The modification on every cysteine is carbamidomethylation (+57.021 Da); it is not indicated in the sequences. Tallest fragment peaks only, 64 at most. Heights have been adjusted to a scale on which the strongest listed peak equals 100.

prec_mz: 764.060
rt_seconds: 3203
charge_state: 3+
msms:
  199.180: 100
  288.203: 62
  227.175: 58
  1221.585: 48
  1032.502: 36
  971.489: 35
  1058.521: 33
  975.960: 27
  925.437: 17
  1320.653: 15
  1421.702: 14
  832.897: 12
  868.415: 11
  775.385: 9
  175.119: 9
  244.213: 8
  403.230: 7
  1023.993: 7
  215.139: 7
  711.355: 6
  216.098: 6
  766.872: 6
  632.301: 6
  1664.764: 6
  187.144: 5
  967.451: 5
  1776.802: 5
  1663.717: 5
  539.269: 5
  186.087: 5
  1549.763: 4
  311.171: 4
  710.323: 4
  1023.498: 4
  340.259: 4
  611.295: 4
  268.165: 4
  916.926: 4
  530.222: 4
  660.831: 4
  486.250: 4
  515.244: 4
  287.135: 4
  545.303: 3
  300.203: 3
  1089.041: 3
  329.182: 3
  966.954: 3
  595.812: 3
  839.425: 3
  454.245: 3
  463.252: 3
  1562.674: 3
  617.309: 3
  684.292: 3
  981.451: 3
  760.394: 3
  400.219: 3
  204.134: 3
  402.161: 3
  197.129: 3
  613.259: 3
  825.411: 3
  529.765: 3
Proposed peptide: IILTNADQTVYSPNKNDDIR
Certainty: near certain
Other candidates: n/a
Chemical formula: C98H160N28O35; Calculated monoisotopic mass: 2289.1601 Da; Explained intensity: 88%; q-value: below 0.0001; Species: Entamoeba histolytica; Order not fixed by the main ion series: P13-N14, N16-D17
Fragment annotation:
mz,ion
199.180,a2
288.203,y2
227.175,b2
1221.585,y10
1032.502,y18++
971.489,y8
1058.521,y9
975.960,y17++
925.437,y16++
1320.653,y11
1421.702,y12
832.897,y14++
868.415,y15++
775.385,y13++
175.119,y1
403.230,y3
1023.993,y18-NH3++
215.139,int(LT)
711.355,y12++
216.098,int(TN)
766.872,y13-NH3++
632.301,y5
187.144,int(LT-CO)
967.451,y17-NH3++
186.087,int(NA)
1549.763,y13
311.171,int(LTN-H2O)
1023.498,y18-H2O++
340.259,b3
611.295,y10++
916.926,y16-NH3++
660.831,y11++
486.250,y8++
287.135,int(TNA)
1089.041,y19++
329.182,int(LTN)
966.954,y17-H2O++
684.292,int(PNKNDD)
760.394,y6
400.219,int(LTNA)
402.161,int(TNAD)
197.129,int(LT-H2O)
529.765,y9++

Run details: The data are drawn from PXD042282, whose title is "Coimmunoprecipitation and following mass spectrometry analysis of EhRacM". The sample was prepared from Entamoeba histolytica HM-1:IMSS. Sample conditions: strain: HM-1:IMSS; material: trophozoites; genotype: empty vector (pEhEx-HA mock); treatment: DSP crosslinking; medium: BIS medium; extract: anti-HA co-immunoprecipitation eluate. Proteolytic enzyme: trypsin. What were the spectra measured on? Orbitrap Fusion Lumos.